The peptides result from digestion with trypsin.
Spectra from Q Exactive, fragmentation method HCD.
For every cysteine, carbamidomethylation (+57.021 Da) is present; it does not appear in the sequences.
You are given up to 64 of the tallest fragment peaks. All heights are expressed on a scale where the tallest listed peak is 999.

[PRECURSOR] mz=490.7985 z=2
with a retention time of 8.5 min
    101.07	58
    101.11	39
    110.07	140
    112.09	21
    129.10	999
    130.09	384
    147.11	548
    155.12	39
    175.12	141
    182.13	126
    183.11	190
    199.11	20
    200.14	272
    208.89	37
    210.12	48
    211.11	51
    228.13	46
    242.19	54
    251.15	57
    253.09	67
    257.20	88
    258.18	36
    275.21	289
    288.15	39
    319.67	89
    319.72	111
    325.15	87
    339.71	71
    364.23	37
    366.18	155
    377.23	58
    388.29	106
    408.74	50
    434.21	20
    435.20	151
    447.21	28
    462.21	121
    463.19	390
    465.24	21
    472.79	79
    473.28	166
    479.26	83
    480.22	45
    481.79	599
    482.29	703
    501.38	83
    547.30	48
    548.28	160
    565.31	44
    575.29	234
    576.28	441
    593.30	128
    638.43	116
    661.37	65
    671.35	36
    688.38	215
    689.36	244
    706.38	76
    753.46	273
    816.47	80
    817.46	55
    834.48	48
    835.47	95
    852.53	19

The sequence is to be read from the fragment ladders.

Precursor record: m/z 490.7985 | charge 2+ | neutral mass 979.582 Da.

y-ion ladder, read starting at the C-terminus, from H2O plus a proton (19.018):
y1 147.11: +128.09 = K
y2 275.21: +128.10 = K
y3 388.29: +113.08 = L/I
y4 501.38: +113.09 = L/I
y5 638.43: +137.05 = H
y6 753.46: +115.03 = D
y7 852.53: +99.07 = V
From the final y ion to the whole peptide (MH+): 128.06 = Q

b ions read from the N-terminal end; the starting point is a proton (1.007):
b2 228.13: +227.12 = perhaps A + R, or L/I + N, or Q + V (order unknown)
b4 480.22: +252.09 = perhaps D + H (order unknown)
b5 593.30: +113.08 = L/I
b6 706.38: +113.08 = L/I
b7 834.48: +128.10 = K
Delta mass, final b ion to full peptide (MH+ minus water): 128.10 = K

Peptide match QVDHLIKK; calc. mass 979.581 Da. The ladders do not distinguish L from I.

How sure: firm
Identified fragments: 129.10 [y1-18] | 482.29 [p-17(2+)] | 481.79 [p-18(2+)] | 147.11 [y1] | 576.28 [b5-17] | 463.19 [b4-17] | 130.09 [y1-17] | 275.21 [y2] | 753.46 [y6] | 200.14 [a2] | 689.36 [b6-17] | 575.29 [b5-18] | 688.38 [b6-18] | 366.18 [int. DHL] | 110.07 [imm H] | 593.30 [b5] | 462.21 [b4-18] | 638.43 [y5] | 319.72 [y5(2+)] | 388.29 [y3] | 257.20 [y2-18] | 325.15 [b3-18] | 501.38 [y4] | 479.26 [int. DHLI] | 816.47 [b7-18] | 706.38 [b6] | 253.09 [int. DH] | 377.23 [y6(2+)] | 101.07 [a1] | 251.15 [int. HL] | 817.46 [b7-17] | 242.19 [int. IK] | 211.11 [b2-17] | 408.74 [b7-18(2+)] | 210.12 [b2-18] | 834.48 [b7] | 228.13 [b2] | 480.22 [b4] | 565.31 [a5] | 288.15 [b5-18(2+)] | 101.11 [imm K] | 364.23 [int. HLI] | 258.18 [y2-17] | 465.24 [int. VDHL] | 852.53 [y7]